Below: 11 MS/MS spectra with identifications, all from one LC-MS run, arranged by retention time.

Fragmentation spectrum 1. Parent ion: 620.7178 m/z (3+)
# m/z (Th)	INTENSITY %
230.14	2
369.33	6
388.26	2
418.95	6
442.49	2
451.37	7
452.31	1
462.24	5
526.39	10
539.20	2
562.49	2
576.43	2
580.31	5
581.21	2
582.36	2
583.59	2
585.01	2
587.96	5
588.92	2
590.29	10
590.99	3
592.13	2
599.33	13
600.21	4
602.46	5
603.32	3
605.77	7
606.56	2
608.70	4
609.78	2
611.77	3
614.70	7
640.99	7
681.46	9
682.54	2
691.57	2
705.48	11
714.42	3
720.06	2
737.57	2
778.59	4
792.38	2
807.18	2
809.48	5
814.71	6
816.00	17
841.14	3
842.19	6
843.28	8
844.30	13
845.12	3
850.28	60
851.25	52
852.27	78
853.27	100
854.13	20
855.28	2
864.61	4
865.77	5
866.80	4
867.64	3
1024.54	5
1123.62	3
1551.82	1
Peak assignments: 451.37 [y1+ +K(tmtpro)] | 580.31 [y2+ +E] | 681.46 [y3+ +T] | 809.48 [y4+ +Q] | 1024.54 [y6+ +SQ] | 1123.62 [y7+ +V] | 737.57 [b1+ +(tmtpro)-K(tmtpro)] | 369.33 [b1++] | 418.95 [b2++ +V] | 526.39 [b4++ +SQ] | 590.29 [b5++ +Q] | 640.99 [b6++ +T] | 705.48 [b7++ +E] | 452.31 [y1+ 13C] | 581.21 [y2+ 13C] | 682.54 [y3+ 13C]
ID: (tmtpro)-K(tmtpro)VSQQTEK(tmtpro)
Confidence in the match: fairly confident, 90%
Precursor error: +1.0 ppm; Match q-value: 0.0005

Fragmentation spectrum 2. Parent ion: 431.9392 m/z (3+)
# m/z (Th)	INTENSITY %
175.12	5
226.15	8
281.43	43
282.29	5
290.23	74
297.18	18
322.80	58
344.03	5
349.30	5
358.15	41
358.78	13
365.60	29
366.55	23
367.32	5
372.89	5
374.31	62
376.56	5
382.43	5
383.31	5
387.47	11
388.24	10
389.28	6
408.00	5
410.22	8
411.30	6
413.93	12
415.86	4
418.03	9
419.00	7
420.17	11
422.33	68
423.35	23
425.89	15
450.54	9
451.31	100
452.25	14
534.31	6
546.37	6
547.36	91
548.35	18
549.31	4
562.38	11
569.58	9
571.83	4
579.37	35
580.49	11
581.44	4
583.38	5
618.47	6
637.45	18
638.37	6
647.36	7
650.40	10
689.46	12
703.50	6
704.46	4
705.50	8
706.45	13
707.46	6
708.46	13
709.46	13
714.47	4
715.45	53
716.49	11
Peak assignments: 451.31 [y1+ +K(tmtpro)] | 579.37 [y3+ +AG] | 290.23 [y3++] | 650.40 [y4+ +A] | 374.31 [y5++ +P] | 547.36 [b2+ +(tmtpro)-EL] | 715.45 [b4+ +PA] | 358.15 [b4++] | 422.33 [b6++ +AG] | 562.38 [y3-NH3+] | 452.25 [y1+ 13C] | 548.35 [b2+ 13C] | 580.49 [y3+ 13C] | 716.49 [b4+ 13C]
ID: (tmtpro)-ELPAAGK(tmtpro)
Confidence in the match: fairly confident, 90%
Precursor error: +0.6 ppm; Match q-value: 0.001

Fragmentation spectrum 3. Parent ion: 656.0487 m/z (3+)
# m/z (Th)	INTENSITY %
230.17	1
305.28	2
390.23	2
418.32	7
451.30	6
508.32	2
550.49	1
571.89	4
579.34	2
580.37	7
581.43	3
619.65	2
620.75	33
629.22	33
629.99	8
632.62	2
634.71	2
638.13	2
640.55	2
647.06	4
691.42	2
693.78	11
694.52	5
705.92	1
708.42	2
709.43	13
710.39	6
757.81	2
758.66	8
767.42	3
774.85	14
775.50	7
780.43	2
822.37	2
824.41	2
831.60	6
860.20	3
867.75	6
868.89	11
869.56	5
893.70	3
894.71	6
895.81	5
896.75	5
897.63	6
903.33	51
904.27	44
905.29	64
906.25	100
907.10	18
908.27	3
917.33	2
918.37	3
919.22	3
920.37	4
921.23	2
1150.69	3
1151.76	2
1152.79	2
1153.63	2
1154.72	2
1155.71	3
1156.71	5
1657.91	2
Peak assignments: 451.30 [y1+ +K(tmtpro)] | 580.37 [y2+ +E] | 709.43 [y3+ +E] | 824.41 [y4+ +D] | 774.85 [y7++ +YEK(tmtpro)] | 418.32 [b1+ +(tmtpro)-I] | 571.89 [b4++ +YEK(tmtpro)] | 758.66 [b7++ +DEE] | 691.42 [y3-H2O+] | 629.22 [y5++ or b5++] | 693.78 [b6++ or y6++]
ID: (tmtpro)-IYEK(tmtpro)DEEK(tmtpro)
Confidence in the match: confident, 99%
Precursor error: +0.1 ppm; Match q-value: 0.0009

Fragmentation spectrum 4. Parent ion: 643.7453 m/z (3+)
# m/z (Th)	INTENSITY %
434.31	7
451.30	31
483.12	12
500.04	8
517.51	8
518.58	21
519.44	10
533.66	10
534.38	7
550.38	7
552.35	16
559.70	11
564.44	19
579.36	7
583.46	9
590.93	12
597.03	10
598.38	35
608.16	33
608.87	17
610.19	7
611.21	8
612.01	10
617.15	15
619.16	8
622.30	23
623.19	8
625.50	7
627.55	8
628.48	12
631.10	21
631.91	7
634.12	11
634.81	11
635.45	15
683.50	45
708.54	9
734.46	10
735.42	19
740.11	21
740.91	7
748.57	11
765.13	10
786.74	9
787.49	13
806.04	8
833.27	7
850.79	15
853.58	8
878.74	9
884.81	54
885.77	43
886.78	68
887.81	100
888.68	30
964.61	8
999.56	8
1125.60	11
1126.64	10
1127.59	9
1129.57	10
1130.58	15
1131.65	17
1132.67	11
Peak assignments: 451.30 [y1+ +K(tmtpro)] | 564.44 [y2+ +L] | 635.45 [y3+ +A] | 734.46 [y4+ +V] | 964.61 [y6+ +TE] | 748.57 [y8++ +K(tmtpro)V] | 598.38 [b5++] | 683.50 [b7++ +VA] | 483.12 [y6++ or b3++]
ID: (tmtpro)-EK(tmtpro)VTEVALK(tmtpro)
Confidence in the match: confident, 99%
Precursor error: +0.7 ppm; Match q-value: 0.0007

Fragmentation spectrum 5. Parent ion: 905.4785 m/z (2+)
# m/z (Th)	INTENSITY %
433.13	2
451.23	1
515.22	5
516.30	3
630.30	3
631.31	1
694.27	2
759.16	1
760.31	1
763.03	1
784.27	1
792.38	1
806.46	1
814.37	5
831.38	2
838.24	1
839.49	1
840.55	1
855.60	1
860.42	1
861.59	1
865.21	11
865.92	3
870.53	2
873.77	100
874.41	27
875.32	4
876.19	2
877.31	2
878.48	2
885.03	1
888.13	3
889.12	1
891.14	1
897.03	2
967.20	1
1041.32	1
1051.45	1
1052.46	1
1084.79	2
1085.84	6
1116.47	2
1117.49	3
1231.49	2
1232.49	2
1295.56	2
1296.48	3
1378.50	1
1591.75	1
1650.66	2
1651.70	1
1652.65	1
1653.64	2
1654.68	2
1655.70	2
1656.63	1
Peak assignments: 515.22 [y4+] | 630.30 [y5+ +D] | 1116.47 [y9+] | 1295.56 [b8+] | 631.31 [y5+ 13C]
ID: (tmtpro)-QM(ox)NPFIEDILNR
Confidence in the match: fairly confident, 90%
Precursor error: +0.5 ppm; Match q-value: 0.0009

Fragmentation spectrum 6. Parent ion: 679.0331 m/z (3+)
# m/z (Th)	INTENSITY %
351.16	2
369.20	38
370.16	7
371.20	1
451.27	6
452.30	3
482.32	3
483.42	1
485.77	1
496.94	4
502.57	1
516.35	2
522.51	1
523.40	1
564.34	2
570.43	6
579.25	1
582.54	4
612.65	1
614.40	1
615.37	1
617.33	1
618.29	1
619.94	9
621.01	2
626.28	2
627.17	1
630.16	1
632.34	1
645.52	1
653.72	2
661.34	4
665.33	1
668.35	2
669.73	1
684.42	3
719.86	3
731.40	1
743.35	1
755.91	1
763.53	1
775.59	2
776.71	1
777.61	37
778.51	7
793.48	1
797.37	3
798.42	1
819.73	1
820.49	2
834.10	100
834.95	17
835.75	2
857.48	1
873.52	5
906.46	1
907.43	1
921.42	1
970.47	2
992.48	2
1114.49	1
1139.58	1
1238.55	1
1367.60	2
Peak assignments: 369.20 [y3+ +PPR] | 482.32 [y4+ +I] | 797.37 [y6+ +EW] | 496.94 [b7++] | 570.43 [b8++ +F] | 619.94 [b9++ +V] | 684.42 [b10++ +E] | 777.61 [b11++ +W] | 834.10 [b12++ +I] | 873.52 [b13-H2O++] | 370.16 [y3+ 13C] | 483.42 [y4+ 13C] | 798.42 [y6+ 13C]
ID: (tmtpro)-DVSDTVAFVEWIPPR
Confidence in the match: fairly confident, 90%
Precursor error: +1.4 ppm; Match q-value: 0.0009

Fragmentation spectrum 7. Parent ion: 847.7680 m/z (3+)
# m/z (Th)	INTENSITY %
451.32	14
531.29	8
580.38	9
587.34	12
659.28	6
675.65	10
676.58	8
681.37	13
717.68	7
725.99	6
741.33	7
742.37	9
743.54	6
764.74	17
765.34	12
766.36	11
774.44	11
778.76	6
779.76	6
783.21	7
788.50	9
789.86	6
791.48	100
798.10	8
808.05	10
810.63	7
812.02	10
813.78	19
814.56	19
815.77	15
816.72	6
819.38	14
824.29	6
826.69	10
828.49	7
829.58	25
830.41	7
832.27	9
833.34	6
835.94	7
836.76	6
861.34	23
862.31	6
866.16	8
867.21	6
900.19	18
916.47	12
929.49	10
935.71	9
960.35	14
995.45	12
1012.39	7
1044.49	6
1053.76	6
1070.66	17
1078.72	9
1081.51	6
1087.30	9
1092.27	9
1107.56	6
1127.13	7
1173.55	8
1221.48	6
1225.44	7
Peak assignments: 531.29 [y4+] | 659.28 [y5+ +Q] | 774.44 [y6+ +D] | 861.34 [y7+ +S] | 960.35 [y8+ +V] | 1107.56 [y9+ +F] | 1221.48 [y10+ +N] | 813.78 [y13++ +QEF] | 788.50 [b4+] | 916.47 [b5+ +Q] | 1044.49 [b6+ +Q] | 1173.55 [b7+ +E] | 791.48 [b10++ +FNF] | 1070.66 [b15++] | 1127.13 [b16++ +L] | 862.31 [y7+ 13C]
ID: (tmtpro)-LEQLQQEFNFVSDQELNR
Confidence in the match: confident, 99%
Precursor error: -0.4 ppm; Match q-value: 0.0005

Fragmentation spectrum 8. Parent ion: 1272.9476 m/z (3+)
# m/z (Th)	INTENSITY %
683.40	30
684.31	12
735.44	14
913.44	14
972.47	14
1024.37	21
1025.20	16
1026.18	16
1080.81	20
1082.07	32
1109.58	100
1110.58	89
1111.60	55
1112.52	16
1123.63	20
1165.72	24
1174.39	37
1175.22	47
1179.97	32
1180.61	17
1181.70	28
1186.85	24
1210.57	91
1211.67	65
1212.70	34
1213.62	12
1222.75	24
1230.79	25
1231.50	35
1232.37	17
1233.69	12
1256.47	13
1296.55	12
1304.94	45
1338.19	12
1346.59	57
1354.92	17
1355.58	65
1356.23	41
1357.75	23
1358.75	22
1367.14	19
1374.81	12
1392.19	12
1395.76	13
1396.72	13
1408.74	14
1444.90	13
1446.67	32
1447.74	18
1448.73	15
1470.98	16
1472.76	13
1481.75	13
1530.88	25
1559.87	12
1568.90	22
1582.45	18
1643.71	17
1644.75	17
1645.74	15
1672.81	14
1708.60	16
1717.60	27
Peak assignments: 683.40 [y6+] | 913.44 [y8+ +ET] | 1109.58 [y10+ +PV] | 1210.57 [y11+ +T] | 1357.75 [y12+ +F] | 1530.88 [b10+] | 1643.71 [b11+ +L] | 1174.39 [b17++] | 1230.79 [b18++ +L] | 1354.92 [b20++ +FT] | 684.31 [y6+ 13C] | 1110.58 [y10+ 13C] | 1211.67 [y11+ 13C] | 1358.75 [y12+ 13C] | 1644.75 [b11+ 13C]
ID: (tmtpro)-LTYSQETC(cam)ENLQEM(ox)LGELFTPVETPEAPNR
Confidence in the match: fairly confident, 90%
Precursor error: +0.4 ppm; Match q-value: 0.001

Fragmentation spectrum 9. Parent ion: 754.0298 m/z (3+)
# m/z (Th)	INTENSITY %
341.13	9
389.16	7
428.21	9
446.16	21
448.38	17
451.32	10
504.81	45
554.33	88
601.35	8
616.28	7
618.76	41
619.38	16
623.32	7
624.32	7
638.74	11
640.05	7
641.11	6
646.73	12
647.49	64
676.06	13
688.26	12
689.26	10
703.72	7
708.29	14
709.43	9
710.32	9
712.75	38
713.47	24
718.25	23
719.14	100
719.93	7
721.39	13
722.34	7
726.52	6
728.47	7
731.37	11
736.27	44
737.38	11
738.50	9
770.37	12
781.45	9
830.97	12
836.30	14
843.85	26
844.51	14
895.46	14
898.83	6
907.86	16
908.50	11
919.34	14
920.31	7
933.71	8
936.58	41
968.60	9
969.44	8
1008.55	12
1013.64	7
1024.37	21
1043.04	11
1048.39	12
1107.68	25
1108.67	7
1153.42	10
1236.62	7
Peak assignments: 389.16 [y4+] | 446.16 [y5+ +G] | 721.39 [y7+ +FQ] | 836.30 [y8+ +D] | 1024.37 [y10+ +GM] | 1153.42 [y11+ +E] | 895.46 [b5+] | 448.38 [b5++] | 1008.55 [b6+ +L] | 504.81 [b6++] | 1107.68 [b7+ +V] | 554.33 [b7++] | 1236.62 [b8+ +E] | 647.49 [b9++ +G] | 712.75 [b10++ +M] | 770.37 [b11++ +D] | 843.85 [b12++ +F] | 907.86 [b13++ +Q] | 936.58 [b14++ +G] | 1013.64 [b16++ +PG] | 898.83 [b13-H2O++] | 722.34 [y7+ 13C] | 1108.67 [b7+ 13C]
ID: (tmtpro)-AYLQDLVEGMDFQGPGES
Confidence in the match: fairly confident, 90%
Precursor error: -0.6 ppm; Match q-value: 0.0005

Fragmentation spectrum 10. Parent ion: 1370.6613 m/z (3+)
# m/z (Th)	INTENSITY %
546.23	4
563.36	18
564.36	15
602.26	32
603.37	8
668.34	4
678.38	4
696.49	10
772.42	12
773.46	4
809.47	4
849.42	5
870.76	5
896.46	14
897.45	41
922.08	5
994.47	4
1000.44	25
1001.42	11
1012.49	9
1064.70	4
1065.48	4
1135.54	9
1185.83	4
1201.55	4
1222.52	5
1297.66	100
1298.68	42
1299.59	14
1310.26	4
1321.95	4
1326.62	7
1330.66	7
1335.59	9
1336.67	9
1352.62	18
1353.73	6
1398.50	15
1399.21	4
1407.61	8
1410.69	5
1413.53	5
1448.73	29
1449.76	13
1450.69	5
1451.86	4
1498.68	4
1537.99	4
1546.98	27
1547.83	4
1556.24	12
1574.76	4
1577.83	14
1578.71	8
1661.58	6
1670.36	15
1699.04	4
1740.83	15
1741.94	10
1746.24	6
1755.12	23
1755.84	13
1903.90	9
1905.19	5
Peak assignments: 602.26 [y5+] | 772.42 [y7+ +GI] | 1000.44 [y9+ +DL] | 1297.66 [y12+ +PTV] | 1410.69 [y13+ +I] | 849.42 [b4+] | 1135.54 [b7+ +SQA] | 1222.52 [b8+ +S] | 1335.59 [b9+ +L] | 668.34 [b9++] | 1448.73 [b10+ +I] | 1577.83 [b11+ +E] | 1903.90 [b13+ +YY] | 1407.61 [b21++] | 1556.24 [b24++ +PTV] | 1755.12 [b28++] | 1546.98 [b24-H2O++] | 1740.83 [y16+ or b12+] | 603.37 [y5+ 13C] | 773.46 [y7+ 13C] | 1001.42 [y9+ 13C] | 1298.68 [y12+ 13C] | 1336.67 [b9+ 13C] | 1449.76 [b10+ 13C]
ID: (tmtpro)-QTWESQASLIEYYSDYTENSIPTVDLGIPNTDR
Confidence in the match: fairly confident, 90%
Precursor error: -2.3 ppm; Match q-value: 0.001

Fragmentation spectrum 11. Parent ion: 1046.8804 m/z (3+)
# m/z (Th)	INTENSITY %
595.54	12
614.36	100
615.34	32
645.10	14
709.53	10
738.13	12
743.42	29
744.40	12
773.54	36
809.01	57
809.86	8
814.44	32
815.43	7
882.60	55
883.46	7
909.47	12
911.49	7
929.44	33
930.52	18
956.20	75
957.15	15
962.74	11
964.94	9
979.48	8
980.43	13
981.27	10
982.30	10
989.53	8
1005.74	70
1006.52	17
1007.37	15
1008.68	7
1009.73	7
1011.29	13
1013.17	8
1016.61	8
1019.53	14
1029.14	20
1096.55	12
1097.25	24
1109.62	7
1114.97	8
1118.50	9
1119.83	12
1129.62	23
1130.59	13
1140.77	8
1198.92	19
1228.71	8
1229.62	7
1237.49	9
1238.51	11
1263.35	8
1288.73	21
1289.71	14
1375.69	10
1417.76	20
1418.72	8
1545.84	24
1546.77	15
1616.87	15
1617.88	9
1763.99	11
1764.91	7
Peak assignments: 614.36 [y6+] | 743.42 [y7+ +E] | 814.44 [y8+ +A] | 929.44 [y9+ +D] | 1129.62 [y11+ +SL] | 1228.71 [y12+ +V] | 1375.69 [y13+ +F] | 1011.29 [y20++] | 989.53 [b7+] | 1118.50 [b8+ +E] | 1288.73 [b10+ +AV] | 1417.76 [b11+ +E] | 709.53 [b11++] | 1545.84 [b13+ +GA] | 773.54 [b13++] | 1616.87 [b14+ +A] | 809.01 [b14++] | 1763.99 [b15+ +F] | 882.60 [b15++] | 956.20 [b16++ +F] | 1005.74 [b17++ +V] | 1198.92 [b21++] | 1263.35 [b22++ +E] | 911.49 [y9-H2O+] | 1096.55 [b19-H2O++] | 615.34 [y6+ 13C] | 744.40 [y7+ 13C] | 815.43 [y8+ 13C] | 930.52 [y9+ 13C] | 1130.59 [y11+ 13C] | 1229.62 [y12+ 13C] | 1289.71 [b10+ 13C] | 1418.72 [b11+ 13C] | 1546.77 [b13+ 13C] | 1617.88 [b14+ 13C] | 1764.91 [b15+ 13C]
ID: (tmtpro)-TQAAEALEAVEGAAFFVSLDAEPAGLTR
Confidence in the match: fairly confident, 90%
Precursor error: -0.4 ppm; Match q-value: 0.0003

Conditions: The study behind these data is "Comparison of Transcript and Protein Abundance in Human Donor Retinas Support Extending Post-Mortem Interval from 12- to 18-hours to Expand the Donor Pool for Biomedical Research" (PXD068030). organism=Homo sapiens. Sample conditions: material: retina (macular punch inferior to fovea); mixed in multiplex: post-mortem interval 12 h and 18 h, 7 donors; fraction: high pH fraction 25% acetonitrile. The protein sample was treated with trypsin for digestion. The instrument was Orbitrap Eclipse, and the fragmentation method was CID. Fragment masses are of low resolution, good to about 0.5 m/z.